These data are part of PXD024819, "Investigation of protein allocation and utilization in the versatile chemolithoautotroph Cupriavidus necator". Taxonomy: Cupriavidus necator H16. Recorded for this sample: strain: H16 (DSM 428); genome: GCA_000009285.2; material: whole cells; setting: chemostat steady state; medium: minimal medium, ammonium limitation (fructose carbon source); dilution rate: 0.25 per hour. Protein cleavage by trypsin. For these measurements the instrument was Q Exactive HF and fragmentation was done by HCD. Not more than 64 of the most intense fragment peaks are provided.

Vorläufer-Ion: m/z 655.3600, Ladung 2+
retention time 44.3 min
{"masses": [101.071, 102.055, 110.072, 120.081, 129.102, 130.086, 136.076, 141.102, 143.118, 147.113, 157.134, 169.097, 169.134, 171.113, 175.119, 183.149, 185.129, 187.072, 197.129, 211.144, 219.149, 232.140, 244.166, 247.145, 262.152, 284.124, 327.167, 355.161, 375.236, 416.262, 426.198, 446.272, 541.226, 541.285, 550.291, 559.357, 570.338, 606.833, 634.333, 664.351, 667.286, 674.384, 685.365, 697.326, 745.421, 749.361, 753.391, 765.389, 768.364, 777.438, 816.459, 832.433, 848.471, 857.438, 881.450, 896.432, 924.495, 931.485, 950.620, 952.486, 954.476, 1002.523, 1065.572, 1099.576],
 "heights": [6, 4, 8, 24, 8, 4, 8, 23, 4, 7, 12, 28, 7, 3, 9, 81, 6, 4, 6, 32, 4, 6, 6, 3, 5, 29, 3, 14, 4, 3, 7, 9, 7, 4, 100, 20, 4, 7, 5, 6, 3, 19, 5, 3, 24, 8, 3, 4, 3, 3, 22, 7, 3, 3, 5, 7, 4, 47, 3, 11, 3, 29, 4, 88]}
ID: PLPADAADLALSR, 99%
Chemical formula: C57H96N16O19
Theoretical neutral mass: 1308.7038 Da
Intensity explained: 75%
Backbone bonds with an ion: 12 of 12
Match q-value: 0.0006
Organism: Cupriavidus necator
Residues the ladder does not order: none
Fragment matches:
175.119,y1
262.152,y2
375.236,y3
446.272,y4
559.357,y5
674.384,y6
745.421,y7
816.459,y8
931.485,y9
1002.523,y10
1099.576,y11
550.291,y11++
606.833,y12++
211.144,b2
541.285,y11-H2O++
183.149,a2
141.102,int PA-CO
157.134,int LA-CO
169.097,int PA
185.129,int LA
187.072,int AD
284.124,int PAD
355.161,int PADA
426.198,int PADAA
541.226,int PADAAD